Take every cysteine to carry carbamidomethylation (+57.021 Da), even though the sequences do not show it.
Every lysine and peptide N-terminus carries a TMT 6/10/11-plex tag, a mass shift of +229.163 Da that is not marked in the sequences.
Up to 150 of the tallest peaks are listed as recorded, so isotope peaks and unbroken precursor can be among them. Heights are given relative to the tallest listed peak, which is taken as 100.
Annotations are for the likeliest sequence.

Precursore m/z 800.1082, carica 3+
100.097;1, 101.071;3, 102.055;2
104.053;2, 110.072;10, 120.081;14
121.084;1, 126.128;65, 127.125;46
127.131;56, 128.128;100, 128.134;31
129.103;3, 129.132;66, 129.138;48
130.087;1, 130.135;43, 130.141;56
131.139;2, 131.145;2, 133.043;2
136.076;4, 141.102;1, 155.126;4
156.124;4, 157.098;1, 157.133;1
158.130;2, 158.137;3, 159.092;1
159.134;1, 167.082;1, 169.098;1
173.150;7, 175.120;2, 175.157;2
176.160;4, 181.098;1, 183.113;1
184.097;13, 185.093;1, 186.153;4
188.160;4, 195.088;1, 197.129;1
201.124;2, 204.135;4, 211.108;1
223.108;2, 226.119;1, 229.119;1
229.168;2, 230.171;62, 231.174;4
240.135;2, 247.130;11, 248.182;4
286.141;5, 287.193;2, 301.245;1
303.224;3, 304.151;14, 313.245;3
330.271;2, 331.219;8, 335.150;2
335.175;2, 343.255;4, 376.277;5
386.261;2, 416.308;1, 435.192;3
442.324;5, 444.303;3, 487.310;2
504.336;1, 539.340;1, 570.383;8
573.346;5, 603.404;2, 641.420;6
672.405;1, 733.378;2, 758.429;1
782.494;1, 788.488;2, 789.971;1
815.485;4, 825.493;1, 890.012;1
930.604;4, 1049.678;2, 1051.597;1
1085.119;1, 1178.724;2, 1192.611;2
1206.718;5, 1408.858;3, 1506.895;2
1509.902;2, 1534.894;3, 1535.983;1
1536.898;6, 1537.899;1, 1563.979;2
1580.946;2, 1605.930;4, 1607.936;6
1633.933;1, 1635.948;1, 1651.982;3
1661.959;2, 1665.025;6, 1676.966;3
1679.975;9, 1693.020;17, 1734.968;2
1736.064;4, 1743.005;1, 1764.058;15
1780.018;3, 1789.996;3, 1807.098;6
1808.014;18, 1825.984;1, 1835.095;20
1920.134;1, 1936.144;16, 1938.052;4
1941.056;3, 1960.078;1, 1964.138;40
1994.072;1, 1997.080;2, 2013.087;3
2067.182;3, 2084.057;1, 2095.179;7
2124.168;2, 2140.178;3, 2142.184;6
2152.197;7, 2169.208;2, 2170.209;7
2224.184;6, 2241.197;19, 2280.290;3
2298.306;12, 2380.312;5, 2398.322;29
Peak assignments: nothing assigned
Proposed peptide: no reliable match

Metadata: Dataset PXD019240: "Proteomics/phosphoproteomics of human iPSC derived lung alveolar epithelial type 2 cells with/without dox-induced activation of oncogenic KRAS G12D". The sample is from Homo sapiens. Sample details: strain: iPSC line with NKX2-1 GFP and SFTPC tdTomato reporters; material: iPSC-derived alveolar epithelial type 2 cells; genotype: doxycycline-inducible KRAS G12D in AAVS1; extract: whole proteome; tmt mix: doxycycline vs vehicle. Proteins were proteolysed with trypsin. Run on Q Exactive HF-X. Fragments with a clear isotope pattern were recalculated as singly charged ions.